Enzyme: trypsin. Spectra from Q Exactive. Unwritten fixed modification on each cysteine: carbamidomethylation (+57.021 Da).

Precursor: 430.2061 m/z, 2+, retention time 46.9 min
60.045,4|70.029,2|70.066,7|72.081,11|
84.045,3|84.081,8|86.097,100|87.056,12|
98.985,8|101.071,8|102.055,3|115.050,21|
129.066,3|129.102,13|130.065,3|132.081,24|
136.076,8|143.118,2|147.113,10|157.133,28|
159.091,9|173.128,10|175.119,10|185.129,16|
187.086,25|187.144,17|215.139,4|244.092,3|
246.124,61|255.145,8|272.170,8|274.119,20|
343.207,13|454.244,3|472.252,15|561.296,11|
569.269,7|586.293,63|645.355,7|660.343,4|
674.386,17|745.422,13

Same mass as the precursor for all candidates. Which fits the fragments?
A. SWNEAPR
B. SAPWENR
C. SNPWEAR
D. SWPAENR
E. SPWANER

A: SWNEAPR. Matches among the b and y ions: 6 for A, 1 for B, 1 for C, 3 for D and 1 for E.

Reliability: almost certain, 99%
Fragment annotation:
y1 175.119
y2 272.170
y3 343.207
y4 472.252
y5 586.293
b2 274.119
y2-NH3 255.145
y4-H2O 454.244
y5-NH3 569.269
a1 60.045
a2 246.124
imm. P 70.066
imm. E-H2O 84.045
imm. N 87.056
imm. E 102.055
imm. W 159.091